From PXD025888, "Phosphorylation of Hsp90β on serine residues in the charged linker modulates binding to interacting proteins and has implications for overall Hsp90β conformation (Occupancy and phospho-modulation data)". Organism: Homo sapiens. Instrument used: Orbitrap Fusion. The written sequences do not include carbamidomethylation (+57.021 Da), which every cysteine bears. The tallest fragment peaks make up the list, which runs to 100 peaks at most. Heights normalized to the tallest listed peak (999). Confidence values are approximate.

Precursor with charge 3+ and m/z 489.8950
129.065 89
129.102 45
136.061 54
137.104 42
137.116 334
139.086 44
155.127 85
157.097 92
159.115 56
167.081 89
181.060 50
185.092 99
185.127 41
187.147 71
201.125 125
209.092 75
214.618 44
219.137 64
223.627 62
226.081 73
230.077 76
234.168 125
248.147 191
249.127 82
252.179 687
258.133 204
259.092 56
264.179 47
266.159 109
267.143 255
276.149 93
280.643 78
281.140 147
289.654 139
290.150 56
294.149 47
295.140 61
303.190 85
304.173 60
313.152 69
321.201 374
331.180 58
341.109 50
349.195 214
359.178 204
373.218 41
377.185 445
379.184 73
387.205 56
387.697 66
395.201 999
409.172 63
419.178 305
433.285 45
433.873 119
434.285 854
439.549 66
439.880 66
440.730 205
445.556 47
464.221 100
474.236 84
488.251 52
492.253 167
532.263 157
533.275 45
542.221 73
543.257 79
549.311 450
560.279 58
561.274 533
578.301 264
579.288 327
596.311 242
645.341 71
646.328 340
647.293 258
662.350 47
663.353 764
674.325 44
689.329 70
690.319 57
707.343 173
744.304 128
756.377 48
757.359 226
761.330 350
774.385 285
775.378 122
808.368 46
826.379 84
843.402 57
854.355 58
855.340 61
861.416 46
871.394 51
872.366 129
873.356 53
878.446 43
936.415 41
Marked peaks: 155.127 y1 +K(+8), 252.179 y2 +P, 419.178 y3 +S(ph), 532.263 y4 +I, 647.293 y5 +D, 761.330 y6 +N, 266.159 b2 +K(+8)E, 395.201 b3 +E, 492.253 b4 +P, 579.288 b5 +S, 290.150 b5(2+), 707.343 b6 +Q, 936.415 b8 +ND, 137.116 y1-H2O, 234.168 y2-H2O, 321.201 y3-H3PO4, 434.285 y4-H3PO4, 549.311 y5-H3PO4, 663.353 y6-H3PO4, 744.304 y6-NH3, 871.394 y7-H2O, 872.366 y7-NH3, 878.446 y8-H3PO4, 488.251 y9-H3PO4(2+), 248.147 b2-H2O, 377.185 b3-H2O, 474.236 b4-H2O, 561.274 b5-H2O, 281.140 b5-H2O(2+), 689.329 b6-H2O, 690.319 b6-NH3, 157.097 internal PS-CO, 167.081 internal PS-H2O, 185.092 internal PS, 230.077 internal ND, 259.092 internal EE, 295.140 internal PSQ-H2O, 313.152 internal PSQ, 542.221 internal PSQND, 533.275 y4 isotope, 873.356 y7-NH3 isotope
Candidate peptides: {"K(+8)EEPSQNDIS(ph)PK(+8)": "near certain, 99%"}
Precursor mass error: +0.5 ppm | Matched intensity: 62% | Protein match: Nucleolar RNA helicase 2 (DDX21, Q9NR30) | Neutral mass: 1466.663 Da | Residues whose order the peaks leave open: K1-E2